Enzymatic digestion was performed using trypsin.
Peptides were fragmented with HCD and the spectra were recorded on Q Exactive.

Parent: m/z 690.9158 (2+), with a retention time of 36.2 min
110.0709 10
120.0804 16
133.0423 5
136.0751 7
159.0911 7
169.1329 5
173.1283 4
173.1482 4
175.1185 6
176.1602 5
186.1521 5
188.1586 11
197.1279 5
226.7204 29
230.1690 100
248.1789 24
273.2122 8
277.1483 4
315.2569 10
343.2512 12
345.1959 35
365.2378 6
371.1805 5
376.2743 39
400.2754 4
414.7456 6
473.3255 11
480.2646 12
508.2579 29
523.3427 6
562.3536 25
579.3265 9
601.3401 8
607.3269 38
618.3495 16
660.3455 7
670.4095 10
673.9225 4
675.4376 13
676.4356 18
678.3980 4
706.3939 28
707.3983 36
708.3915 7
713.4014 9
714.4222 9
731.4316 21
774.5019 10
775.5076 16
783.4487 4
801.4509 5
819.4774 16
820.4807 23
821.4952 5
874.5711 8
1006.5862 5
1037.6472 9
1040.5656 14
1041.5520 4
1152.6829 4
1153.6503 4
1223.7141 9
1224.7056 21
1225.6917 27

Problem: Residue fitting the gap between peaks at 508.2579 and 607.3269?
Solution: Subtraction gives 99.0690, which matches the residue mass of valine (V) (99.0684).

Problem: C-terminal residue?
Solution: That is lysine (K).

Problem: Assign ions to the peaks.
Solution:
m/z 376.2743: y1
m/z 562.3536: y2
m/z 675.4376: y3
m/z 774.5019: y4
m/z 345.1959: b1
m/z 508.2579: b2
m/z 607.3269: b3
m/z 706.3939: b4
m/z 819.4774: b5
m/z 480.2646: a2
m/z 579.3265: a3
m/z 678.3980: a4
m/z 136.0751: Y immonium
m/z 159.0911: W immonium
m/z 230.1690: cleaved tag

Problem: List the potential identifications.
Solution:
* [TMT6plex]-DYVVLWK[TMT6plex] 0.99